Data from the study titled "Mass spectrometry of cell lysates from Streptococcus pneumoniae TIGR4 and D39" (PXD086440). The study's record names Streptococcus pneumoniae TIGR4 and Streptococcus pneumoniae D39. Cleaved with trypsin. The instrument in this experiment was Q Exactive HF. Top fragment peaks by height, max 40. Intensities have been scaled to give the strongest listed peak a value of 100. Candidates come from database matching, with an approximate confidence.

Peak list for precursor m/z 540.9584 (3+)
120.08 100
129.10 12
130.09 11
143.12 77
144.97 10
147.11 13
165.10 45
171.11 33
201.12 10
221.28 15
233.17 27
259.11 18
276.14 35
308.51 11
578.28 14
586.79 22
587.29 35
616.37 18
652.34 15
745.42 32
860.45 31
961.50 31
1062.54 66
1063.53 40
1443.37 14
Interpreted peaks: 147.11 y1 +K, 616.37 y5, 745.42 y6 +E, 860.45 y7 +D, 961.50 y8 +T, 1062.54 y9 +T, 171.11 b2 +GL, 129.10 y1-H2O, 130.09 y1-NH3, 586.79 y10-H2O++, 587.29 y10-NH3++, 143.12 a2, 276.14 internal-FQ, 120.08 Imm-F
Sequence: GLIFQTTDEEALRK (confidence 99%)
Calculated monoisotopic mass: 1619.8519 Da
Bonds covered: 7 of 13
Stretches of unproven order: G1-L2, I3-Q5, E10-R13